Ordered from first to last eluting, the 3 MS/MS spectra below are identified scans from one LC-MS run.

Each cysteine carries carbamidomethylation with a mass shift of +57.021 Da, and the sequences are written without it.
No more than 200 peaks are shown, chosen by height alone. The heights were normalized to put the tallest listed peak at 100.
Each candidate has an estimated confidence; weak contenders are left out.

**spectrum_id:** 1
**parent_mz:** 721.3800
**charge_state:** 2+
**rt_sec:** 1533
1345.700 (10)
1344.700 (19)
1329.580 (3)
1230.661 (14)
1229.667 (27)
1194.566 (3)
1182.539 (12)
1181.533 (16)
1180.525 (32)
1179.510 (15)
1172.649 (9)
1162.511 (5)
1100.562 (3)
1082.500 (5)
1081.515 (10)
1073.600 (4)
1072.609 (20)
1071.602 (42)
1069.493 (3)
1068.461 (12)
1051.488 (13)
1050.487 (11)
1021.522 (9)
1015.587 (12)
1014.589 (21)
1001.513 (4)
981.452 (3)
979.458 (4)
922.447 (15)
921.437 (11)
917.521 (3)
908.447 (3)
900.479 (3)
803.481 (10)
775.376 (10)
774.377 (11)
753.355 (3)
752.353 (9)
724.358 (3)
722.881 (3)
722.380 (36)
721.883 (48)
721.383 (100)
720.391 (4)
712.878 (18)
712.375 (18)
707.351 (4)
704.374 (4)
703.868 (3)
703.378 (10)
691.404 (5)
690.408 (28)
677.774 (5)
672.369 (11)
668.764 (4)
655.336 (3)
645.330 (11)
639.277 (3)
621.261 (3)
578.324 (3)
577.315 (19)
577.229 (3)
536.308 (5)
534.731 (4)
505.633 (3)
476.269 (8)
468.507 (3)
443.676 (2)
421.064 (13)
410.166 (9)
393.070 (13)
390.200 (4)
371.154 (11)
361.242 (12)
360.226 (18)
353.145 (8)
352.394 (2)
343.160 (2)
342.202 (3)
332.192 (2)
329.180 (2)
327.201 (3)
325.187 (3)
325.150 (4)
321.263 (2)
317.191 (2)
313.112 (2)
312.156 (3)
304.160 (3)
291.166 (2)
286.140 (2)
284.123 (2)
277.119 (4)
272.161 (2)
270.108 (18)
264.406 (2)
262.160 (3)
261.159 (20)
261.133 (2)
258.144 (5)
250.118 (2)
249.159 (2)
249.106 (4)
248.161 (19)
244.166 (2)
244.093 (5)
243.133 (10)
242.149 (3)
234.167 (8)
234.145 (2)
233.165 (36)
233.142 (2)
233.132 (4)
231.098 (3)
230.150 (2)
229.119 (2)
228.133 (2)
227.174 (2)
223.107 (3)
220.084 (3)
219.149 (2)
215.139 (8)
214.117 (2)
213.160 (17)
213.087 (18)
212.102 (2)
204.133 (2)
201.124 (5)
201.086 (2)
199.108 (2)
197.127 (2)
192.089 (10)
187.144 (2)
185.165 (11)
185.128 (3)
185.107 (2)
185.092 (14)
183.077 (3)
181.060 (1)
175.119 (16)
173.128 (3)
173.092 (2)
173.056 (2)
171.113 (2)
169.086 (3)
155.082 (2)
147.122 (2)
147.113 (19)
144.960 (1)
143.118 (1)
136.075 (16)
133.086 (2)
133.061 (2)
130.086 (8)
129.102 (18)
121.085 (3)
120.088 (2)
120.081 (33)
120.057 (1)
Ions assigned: 147.113 y1 +K; 248.161 y2 +T; 361.242 y3 +I; 476.269 y4 +D; 577.315 y5 +T; 690.408 y6 +L; 803.481 y7 +I; 917.521 y8 +N; 1014.589 y9 +P; 1071.602 y10 +G; 536.308 y10^2; 1172.649 y11 +T; 1229.667 y12 +G; 1344.700 y13 +D; 213.087 b2 +PD; 270.108 b3 +G; 371.154 b4 +T; 639.277 b7 +GPN; 752.353 b8 +I; 1081.515 b11 +LTD; 129.102 y1-H2O; 130.086 y1-NH3; 230.150 y2-H2O; 353.145 b4-H2O; 410.166 b5-H2O; 621.261 b7-H2O; 185.092 a2; 343.160 a4; 724.358 a8; 712.375 parent-H2O^2; 721.383 parent^2; 325.187 PNI internal; 578.324 y5 13C; 691.404 y6 13C; 712.878 parent-H2O^2 13C; 721.883 parent^2 13C; 722.380 parent^2 13C2; 722.881 parent^2 13C3; 753.355 b8 13C; 1015.587 y9 13C; 1072.609 y10 13C; 1230.661 y12 13C; 1345.700 y13 13C
Likeliest peptide: PDGTGPNILTDITK
Probability correct: 99%
Mods: none | Protein: Elongation factor 2 (EEF2, P13639) | Location: 654-667 | Stretches of unproven order: none

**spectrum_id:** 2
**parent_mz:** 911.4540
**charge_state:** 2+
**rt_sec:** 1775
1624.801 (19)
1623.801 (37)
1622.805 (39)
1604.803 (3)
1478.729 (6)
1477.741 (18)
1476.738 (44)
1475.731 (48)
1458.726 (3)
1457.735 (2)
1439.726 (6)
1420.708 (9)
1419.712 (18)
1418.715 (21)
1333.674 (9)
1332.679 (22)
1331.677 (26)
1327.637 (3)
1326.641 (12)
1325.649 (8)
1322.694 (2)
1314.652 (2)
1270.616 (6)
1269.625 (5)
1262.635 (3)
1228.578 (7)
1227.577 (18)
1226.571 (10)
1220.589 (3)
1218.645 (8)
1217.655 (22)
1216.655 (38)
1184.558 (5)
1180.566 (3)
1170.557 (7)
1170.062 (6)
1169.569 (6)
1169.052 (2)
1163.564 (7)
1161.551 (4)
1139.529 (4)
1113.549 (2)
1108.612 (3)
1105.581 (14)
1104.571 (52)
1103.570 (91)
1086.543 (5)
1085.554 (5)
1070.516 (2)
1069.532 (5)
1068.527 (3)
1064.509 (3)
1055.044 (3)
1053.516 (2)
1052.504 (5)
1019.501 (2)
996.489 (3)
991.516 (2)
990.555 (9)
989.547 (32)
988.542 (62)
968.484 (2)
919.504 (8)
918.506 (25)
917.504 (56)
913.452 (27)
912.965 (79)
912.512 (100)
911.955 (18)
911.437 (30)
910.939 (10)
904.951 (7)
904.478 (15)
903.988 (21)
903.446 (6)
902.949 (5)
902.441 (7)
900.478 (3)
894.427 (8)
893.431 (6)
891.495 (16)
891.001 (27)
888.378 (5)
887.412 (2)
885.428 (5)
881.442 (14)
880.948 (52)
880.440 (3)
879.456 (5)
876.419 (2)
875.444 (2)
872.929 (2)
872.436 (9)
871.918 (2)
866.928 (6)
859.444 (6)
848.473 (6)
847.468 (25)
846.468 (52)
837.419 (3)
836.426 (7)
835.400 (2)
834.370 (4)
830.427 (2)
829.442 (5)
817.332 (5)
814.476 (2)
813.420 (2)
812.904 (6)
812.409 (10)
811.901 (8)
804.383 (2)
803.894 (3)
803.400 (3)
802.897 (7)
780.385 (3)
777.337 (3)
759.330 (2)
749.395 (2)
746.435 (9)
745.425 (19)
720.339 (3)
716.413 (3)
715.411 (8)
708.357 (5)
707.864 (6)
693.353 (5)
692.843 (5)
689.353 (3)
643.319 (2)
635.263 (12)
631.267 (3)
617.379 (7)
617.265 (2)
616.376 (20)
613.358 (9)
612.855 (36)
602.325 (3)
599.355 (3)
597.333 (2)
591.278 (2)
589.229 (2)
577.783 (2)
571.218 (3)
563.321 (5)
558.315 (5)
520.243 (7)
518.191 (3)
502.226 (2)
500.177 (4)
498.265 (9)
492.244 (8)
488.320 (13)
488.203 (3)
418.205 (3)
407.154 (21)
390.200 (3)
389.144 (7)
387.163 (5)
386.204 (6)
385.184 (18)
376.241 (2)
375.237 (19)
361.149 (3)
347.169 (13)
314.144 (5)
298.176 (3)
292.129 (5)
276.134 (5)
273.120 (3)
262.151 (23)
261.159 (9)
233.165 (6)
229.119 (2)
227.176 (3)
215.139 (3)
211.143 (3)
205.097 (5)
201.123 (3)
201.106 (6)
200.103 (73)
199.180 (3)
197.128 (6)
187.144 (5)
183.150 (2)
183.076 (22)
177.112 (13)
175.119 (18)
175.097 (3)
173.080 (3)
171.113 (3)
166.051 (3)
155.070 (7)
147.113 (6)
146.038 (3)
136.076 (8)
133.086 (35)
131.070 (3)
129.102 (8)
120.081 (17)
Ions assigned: 175.119 y1 +R; 262.151 y2 +S; 375.237 y3 +L; 488.320 y4 +L; 616.376 y5 +Q; 745.425 y6 +Q[Deamidated]; 846.468 y7 +T; 917.504 y8 +A; 988.542 y9 +A; 1103.570 y10 +D; 1216.655 y11 +L; 1331.677 y12 +D; 1418.715 y13 +S; 1475.731 y14 +G; 1622.805 y15 +F; 811.901 y15^2; 200.103 b2 +AQ; 347.169 b3 +F; 834.370 b8; 599.355 y5-NH3; 829.442 y7-NH3; 900.478 y8-NH3; 1085.554 y10-H2O; 1086.543 y10-NH3; 1314.652 y12-NH3; 1457.735 y14-H2O; 1604.803 y15-H2O; 802.897 y15-H2O^2; 866.928 y16-H2O^2; 183.076 b2-NH3; 387.163 b4-NH3; 589.229 b6-NH3; 817.332 b8-NH3; 888.378 b9-NH3; 902.441 parent-H2O^2; 199.180 LL-CO internal; 201.123 LS internal; 205.097 FG internal; 227.176 LL internal; 229.119 DL internal; 276.134 QF internal; 292.129 FGS internal; 407.154 FGSD internal; 120.081 imm. F; 201.106 b2 13C; 376.241 y3 13C; 617.379 y5 13C; 746.435 y6 13C; 803.400 y15-H2O^2 13C; 803.894 y15-H2O^2 13C2; 812.409 y15^2 13C; 812.904 y15^2 13C2; 847.468 y7 13C; 848.473 y7 13C2; 902.949 parent-H2O^2 13C; 903.446 parent-H2O^2 13C2; 918.506 y8 13C; 919.504 y8 13C2; 989.547 y9 13C; 990.555 y9 13C2; 1104.571 y10 13C; 1105.581 y10 13C2; 1217.655 y11 13C; 1332.679 y12 13C; 1333.674 y12 13C2; 1419.712 y13 13C; 1420.708 y13 13C2; 1458.726 y14-H2O 13C; 1476.738 y14 13C; 1477.741 y14 13C2; 1623.801 y15 13C; 1624.801 y15 13C2
Likeliest peptide: AQFGSDLDAATQ[Deamidated]QLLSR
Probability correct: 98%
Mods: deamidation on Q12 | Protein: ATP synthase F(1) complex subunit alpha, mitochondrial (ATP5F1A, P25705) | Location: 447-463 | Stretches of unproven order: A1-Q2

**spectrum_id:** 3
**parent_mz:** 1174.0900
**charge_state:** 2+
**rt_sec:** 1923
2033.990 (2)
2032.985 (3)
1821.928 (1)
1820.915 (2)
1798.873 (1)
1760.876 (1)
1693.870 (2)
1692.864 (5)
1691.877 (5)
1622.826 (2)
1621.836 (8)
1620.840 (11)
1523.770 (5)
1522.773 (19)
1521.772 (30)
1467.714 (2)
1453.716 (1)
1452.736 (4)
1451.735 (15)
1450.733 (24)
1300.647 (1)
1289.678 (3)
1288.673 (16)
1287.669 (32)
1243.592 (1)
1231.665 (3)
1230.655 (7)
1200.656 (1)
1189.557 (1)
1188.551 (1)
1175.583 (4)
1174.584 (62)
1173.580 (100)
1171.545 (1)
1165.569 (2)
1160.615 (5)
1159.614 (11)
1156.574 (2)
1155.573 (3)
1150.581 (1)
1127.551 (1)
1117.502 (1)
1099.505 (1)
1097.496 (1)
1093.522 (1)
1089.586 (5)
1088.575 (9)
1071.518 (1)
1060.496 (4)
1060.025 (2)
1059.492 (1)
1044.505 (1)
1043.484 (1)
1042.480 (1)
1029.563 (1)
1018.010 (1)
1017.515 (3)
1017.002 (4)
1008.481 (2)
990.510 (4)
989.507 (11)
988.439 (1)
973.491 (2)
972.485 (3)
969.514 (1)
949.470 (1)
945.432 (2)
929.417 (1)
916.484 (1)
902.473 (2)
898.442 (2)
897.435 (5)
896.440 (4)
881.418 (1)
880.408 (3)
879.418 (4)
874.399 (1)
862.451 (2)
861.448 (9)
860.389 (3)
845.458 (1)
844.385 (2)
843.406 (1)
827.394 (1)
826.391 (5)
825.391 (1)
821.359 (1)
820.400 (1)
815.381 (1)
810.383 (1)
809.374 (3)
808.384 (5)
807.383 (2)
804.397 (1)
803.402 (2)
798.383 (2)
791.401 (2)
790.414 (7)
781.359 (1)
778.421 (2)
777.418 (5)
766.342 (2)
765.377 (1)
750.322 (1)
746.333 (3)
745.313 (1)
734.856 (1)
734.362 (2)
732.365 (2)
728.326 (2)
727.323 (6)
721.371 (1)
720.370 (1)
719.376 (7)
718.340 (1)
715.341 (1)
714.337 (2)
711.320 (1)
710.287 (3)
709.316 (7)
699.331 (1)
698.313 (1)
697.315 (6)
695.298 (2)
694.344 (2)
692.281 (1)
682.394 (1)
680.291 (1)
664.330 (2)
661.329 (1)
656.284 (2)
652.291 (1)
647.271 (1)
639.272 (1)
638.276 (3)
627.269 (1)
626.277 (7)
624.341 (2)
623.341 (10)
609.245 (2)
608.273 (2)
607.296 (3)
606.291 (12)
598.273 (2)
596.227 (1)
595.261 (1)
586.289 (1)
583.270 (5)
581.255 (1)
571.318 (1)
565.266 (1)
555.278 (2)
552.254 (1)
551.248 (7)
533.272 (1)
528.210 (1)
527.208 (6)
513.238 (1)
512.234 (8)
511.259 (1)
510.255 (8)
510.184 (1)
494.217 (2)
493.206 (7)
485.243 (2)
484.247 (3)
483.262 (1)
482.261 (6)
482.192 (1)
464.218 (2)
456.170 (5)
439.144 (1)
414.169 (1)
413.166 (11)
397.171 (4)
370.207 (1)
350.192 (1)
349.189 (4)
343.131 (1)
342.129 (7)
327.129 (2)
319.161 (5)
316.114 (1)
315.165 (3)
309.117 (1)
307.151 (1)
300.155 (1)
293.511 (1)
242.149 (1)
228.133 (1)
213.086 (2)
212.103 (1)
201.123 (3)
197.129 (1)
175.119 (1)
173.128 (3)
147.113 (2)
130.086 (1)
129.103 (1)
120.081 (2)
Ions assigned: 606.291 y6; 719.376 y7 +I; 790.414 y8 +A; 861.448 y9 +A; 989.507 y10 +Q; 1088.575 y11 +V; 1159.614 y12 +A; 1230.655 y13 +A; 1287.669 y14 +G; 1450.733 y15 +Y; 1521.772 y16 +A; 1620.840 y17 +V; 1691.877 y18 +A; 1820.915 y19 +E; 2032.985 y21 +PD; 1017.002 y21^2; 201.123 b2 +SI; 315.165 b3 +N; 656.284 b6 +PDE; 727.323 b7 +A; 826.391 b8 +V; 897.435 b9 +A; 1060.496 b10 +Y; 1117.502 b11 +G; 1188.551 b12 +A; 972.485 y10-NH3; 571.318 y12-H2O^2; 902.473 y19-NH3^2; 1008.481 y21-NH3^2; 638.276 b6-H2O; 709.316 b7-H2O; 710.287 b7-NH3; 808.384 b8-H2O; 809.374 b8-NH3; 879.418 b9-H2O; 880.408 b9-NH3; 1042.480 b10-H2O; 1099.505 b11-H2O; 1171.545 b12-NH3; 173.128 a2; 1165.569 parent-NH3^2; 212.103 NP internal; 213.086 PD internal; 228.133 IN internal; 242.149 AVA internal; 327.129 NPD internal; 370.207 AAVQ internal; 456.170 NPDE internal; 583.270 PDEAVA internal; 607.296 y6 13C; 728.326 b7 13C; 810.383 b8-NH3 13C; 827.394 b8 13C; 862.451 y9 13C; 881.418 b9-NH3 13C; 898.442 b9 13C; 973.491 y10-NH3 13C; 990.510 y10 13C; 1043.484 b10-H2O 13C; 1089.586 y11 13C; 1160.615 y12 13C; 1189.557 b12 13C; 1231.665 y13 13C; 1288.673 y14 13C; 1289.678 y14 13C2; 1451.735 y15 13C; 1452.736 y15 13C2; 1522.773 y16 13C; 1523.770 y16 13C2; 1621.836 y17 13C; 1821.928 y19 13C; 2033.990 y21 13C
Likeliest peptide: SINPDEAVAYGAAVQAAILSGDKS
Probability correct: 99%
Mods: none | Protein: Heat shock cognate 71 kDa protein (HSPA8, P11142) | Location: 362-385 | Stretches of unproven order: S1-I2, P4-D5, L19-S24

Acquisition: Biological source: Homo sapiens. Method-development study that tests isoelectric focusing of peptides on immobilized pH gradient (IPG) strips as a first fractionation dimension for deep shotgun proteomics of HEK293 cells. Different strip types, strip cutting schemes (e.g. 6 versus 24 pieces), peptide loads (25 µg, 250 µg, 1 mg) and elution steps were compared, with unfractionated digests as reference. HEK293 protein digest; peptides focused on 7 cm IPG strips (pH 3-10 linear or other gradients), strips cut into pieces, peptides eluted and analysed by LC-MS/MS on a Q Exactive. Conditions of this sample: run type: fraction series; strain: HEK293; material: cells; fraction: 05. Note that fragmentation was by HCD.